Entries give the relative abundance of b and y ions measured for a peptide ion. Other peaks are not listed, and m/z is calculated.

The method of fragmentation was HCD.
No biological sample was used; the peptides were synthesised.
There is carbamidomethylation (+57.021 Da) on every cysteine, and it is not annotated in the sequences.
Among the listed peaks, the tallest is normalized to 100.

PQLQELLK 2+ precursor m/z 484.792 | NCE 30
mz 147.113 | relInt 43 | ann y1
mz 226.119 | relInt 71 | ann b2
mz 260.197 | relInt 20 | ann y2
mz 339.203 | relInt 16 | ann b3
mz 373.281 | relInt 12 | ann y3
mz 436.266 | relInt 2 | ann y7²⁺
mz 467.261 | relInt 13 | ann b4
mz 502.324 | relInt 11 | ann y4
mz 596.304 | relInt 26 | ann b5
mz 630.382 | relInt 20 | ann y5
mz 709.388 | relInt 24 | ann b6
mz 743.466 | relInt 100 | ann y6
mz 822.472 | relInt 5 | ann b7
mz 871.525 | relInt 61 | ann y7

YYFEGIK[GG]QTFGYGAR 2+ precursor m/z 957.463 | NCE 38
mz 175.119 | relInt 25 | ann y1
mz 246.156 | relInt 4 | ann y2
mz 303.178 | relInt 22 | ann y3
mz 327.134 | relInt 69 | ann b2
mz 466.241 | relInt 11 | ann y4
mz 474.202 | relInt 5 | ann b3
mz 523.262 | relInt 37 | ann y5
mz 571.291 | relInt 6 | ann y9²⁺
mz 627.833 | relInt 2 | ann y10²⁺
mz 660.266 | relInt 3 | ann b5
mz 670.331 | relInt 37 | ann y6
mz 771.378 | relInt 67 | ann y7
mz 899.437 | relInt 90 | ann y8
mz 1141.575 | relInt 100 | ann y9
mz 1254.659 | relInt 21 | ann y10
mz 1311.680 | relInt 84 | ann y11
mz 1440.723 | relInt 37 | ann y12
mz 1587.791 | relInt 23 | ann y13

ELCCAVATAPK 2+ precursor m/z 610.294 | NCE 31
mz 147.113 | relInt 20 | ann y1
mz 243.134 | relInt 17 | ann b2
mz 244.166 | relInt 100 | ann y2
mz 315.203 | relInt 40 | ann y3
mz 403.165 | relInt 11 | ann b3
mz 409.215 | relInt 6 | ann y8²⁺
mz 416.250 | relInt 29 | ann y4
mz 487.287 | relInt 86 | ann y5
mz 489.231 | relInt 77 | ann y9²⁺
mz 545.773 | relInt 5 | ann y10²⁺
mz 563.195 | relInt 2 | ann b4
mz 586.356 | relInt 60 | ann y6
mz 634.232 | relInt 2 | ann b5
mz 657.393 | relInt 79 | ann y7
mz 733.301 | relInt 1 | ann b6
mz 817.424 | relInt 86 | ann y8
mz 977.454 | relInt 56 | ann y9
mz 1090.538 | relInt 2 | ann y10

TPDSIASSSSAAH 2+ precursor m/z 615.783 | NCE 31
mz 156.077 | relInt 69 | ann y1
mz 199.108 | relInt 21 | ann b2
mz 227.114 | relInt 23 | ann y2
mz 298.151 | relInt 13 | ann y3
mz 314.135 | relInt 21 | ann b3
mz 385.183 | relInt 5 | ann y4
mz 401.167 | relInt 38 | ann b4
mz 472.215 | relInt 7 | ann y5
mz 514.251 | relInt 13 | ann b5
mz 559.247 | relInt 21 | ann y6
mz 565.260 | relInt 43 | ann y12²⁺
mz 585.288 | relInt 10 | ann b6
mz 646.279 | relInt 48 | ann y7
mz 717.316 | relInt 100 | ann y8
mz 830.400 | relInt 23 | ann y9
mz 917.432 | relInt 24 | ann y10
mz 1032.459 | relInt 30 | ann y11

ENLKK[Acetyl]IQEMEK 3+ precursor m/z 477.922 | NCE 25
mz 147.113 | relInt 22 | ann y1
mz 244.093 | relInt 12 | ann b2
mz 268.623 | relInt 2 | ann y4²⁺
mz 276.155 | relInt 15 | ann y2
mz 332.652 | relInt 13 | ann y5²⁺
mz 384.734 | relInt 2 | ann b6²⁺
mz 389.194 | relInt 8 | ann y6²⁺
mz 407.196 | relInt 33 | ann y3
mz 474.247 | relInt 9 | ann y7²⁺
mz 485.272 | relInt 4 | ann b4
mz 536.238 | relInt 88 | ann y4
mz 538.294 | relInt 77 | ann y8²⁺
mz 594.836 | relInt 75 | ann y9²⁺
mz 651.858 | relInt 25 | ann y10²⁺
mz 655.377 | relInt 2 | ann b5
mz 664.297 | relInt 100 | ann y5
mz 777.381 | relInt 15 | ann y6
mz 947.487 | relInt 12 | ann y7

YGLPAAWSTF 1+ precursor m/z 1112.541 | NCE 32
mz 166.086 | relInt 8 | ann y1
mz 221.092 | relInt 18 | ann b2
mz 267.134 | relInt 32 | ann y2
mz 334.176 | relInt 28 | ann b3
mz 354.166 | relInt 12 | ann y3
mz 431.229 | relInt 18 | ann b4
mz 502.266 | relInt 30 | ann b5
mz 540.245 | relInt 19 | ann y4
mz 573.303 | relInt 90 | ann b6
mz 611.282 | relInt 9 | ann y5
mz 759.382 | relInt 41 | ann b7
mz 779.372 | relInt 100 | ann y7
mz 846.414 | relInt 26 | ann b8
mz 892.456 | relInt 7 | ann y8
mz 947.462 | relInt 8 | ann b9